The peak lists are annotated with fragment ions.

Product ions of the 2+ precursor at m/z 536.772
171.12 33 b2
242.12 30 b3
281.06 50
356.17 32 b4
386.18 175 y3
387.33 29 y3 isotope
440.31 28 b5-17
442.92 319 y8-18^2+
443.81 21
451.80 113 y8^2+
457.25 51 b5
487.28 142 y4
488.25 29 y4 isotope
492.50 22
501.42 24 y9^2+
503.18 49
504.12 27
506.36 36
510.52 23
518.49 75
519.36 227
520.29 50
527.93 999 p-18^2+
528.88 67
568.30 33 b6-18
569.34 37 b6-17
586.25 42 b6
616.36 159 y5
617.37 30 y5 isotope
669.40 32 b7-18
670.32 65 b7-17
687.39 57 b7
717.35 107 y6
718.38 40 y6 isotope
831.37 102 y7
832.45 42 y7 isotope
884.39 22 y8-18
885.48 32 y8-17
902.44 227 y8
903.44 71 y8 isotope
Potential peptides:
1. AVANTETPNR	high, 99%
PTMs: none
Calculated mass: 1071.5309 Da
From protein: ATP-dependent helicase/nuclease subunit A (addA, Q18AN9)

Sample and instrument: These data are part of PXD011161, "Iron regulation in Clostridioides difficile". This sample is of Clostridioides difficile 050-P50-2011 origin. Sample conditions: material: cells (cytoplasmic proteome); genotype: wild type; treatment: high iron; dose: 15 µM iron; time: exponential growth phase; medium: Clostridium difficile minimal medium (CDMM). The enzyme used for digestion was trypsin. Fragment spectra were generated by CID and measured on LTQ Orbitrap Elite. The fragment scans are low resolution (about ±0.5 m/z).